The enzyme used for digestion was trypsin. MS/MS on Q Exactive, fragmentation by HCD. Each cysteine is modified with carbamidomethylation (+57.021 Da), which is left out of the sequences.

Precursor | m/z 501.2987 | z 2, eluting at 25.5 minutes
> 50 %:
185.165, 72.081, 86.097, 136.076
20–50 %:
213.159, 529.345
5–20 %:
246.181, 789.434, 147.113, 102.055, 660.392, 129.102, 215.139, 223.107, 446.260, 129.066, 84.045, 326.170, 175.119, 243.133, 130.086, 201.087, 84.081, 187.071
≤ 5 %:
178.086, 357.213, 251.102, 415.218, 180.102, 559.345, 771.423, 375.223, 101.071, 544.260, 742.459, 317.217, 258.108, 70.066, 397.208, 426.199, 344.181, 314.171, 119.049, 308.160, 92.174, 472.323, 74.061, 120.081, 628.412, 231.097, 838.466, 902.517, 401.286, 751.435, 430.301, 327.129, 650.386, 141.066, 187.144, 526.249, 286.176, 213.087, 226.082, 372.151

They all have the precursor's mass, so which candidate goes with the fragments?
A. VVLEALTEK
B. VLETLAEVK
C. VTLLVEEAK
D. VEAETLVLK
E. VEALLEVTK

B - VLETLAEVK. The counts of b and y ions that match are 2 for A, 9 for B, 2 for C, 2 for D and 2 for E.

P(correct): 99%
Fragment ions:
72.081 imm. V
74.061 imm. T
84.045 imm. E-H2O
84.081 imm. K-NH3
86.097 imm. L/I
102.055 imm. E
129.102 y1-H2O
130.086 y1-NH3
147.113 y1
185.165 a2
187.144 internal TL-CO
201.087 internal AE
213.087 internal ET-H2O
213.159 b2
215.139 internal TL
231.097 internal ET
243.133 internal LE
246.181 y2
286.176 internal TLA
314.171 internal LAE
326.170 internal LET-H2O
344.181 internal LET
357.213 y3-H2O
375.223 y3
415.218 internal ETLA
446.260 y4
559.345 y5
660.392 y6
771.423 y7-H2O
789.434 y7
902.517 y8
Apparently also in the isolation window: AGENVGALLR, 2+, precursor 500.28. Ions: b2 129.066, y1 175.119, b3 258.108, b4 372.151, y3 401.286, y4 472.323, y5 529.345, y6 628.412, y7 742.459